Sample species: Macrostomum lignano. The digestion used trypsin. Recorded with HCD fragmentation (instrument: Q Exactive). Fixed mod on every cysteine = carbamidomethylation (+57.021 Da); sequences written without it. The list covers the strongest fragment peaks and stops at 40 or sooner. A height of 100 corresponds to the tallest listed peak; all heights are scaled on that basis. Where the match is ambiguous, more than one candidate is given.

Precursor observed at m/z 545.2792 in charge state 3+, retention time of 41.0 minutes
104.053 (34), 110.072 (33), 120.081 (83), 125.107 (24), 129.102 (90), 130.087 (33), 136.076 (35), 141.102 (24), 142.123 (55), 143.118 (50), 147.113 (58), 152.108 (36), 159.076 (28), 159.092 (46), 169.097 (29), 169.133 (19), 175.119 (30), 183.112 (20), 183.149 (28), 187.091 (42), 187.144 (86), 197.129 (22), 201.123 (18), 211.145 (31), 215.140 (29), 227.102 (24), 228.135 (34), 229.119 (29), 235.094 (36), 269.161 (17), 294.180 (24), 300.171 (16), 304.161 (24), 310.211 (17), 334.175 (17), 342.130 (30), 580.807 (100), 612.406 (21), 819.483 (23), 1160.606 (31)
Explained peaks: 120.081 -> immonium F; 129.102 -> y1-H2O+; 130.087 -> y1-NH3+; 147.113 -> y1+; 183.112 -> y3++; 187.144 -> a2+; 197.129 -> b2-H2O+; 215.140 -> b2+; 294.180 -> y2+; 342.130 -> int(DPE); 580.807 -> y10++; 819.483 -> y7+; 1160.606 -> y10+
Shortlist:
- LTGSDPEDALRNAFK, fairly confident, 90%
Modifications: none; Monoisotopic mass: 1632.8107 Da; Precursor error: +3.1 ppm; Matched intensity: 44%; Cleavages seen: 6 of 14; Measured neutral mass: 1632.816 Da; Residues whose order the peaks leave open: L1-T2, G3-D5, P6-D8, A9-N12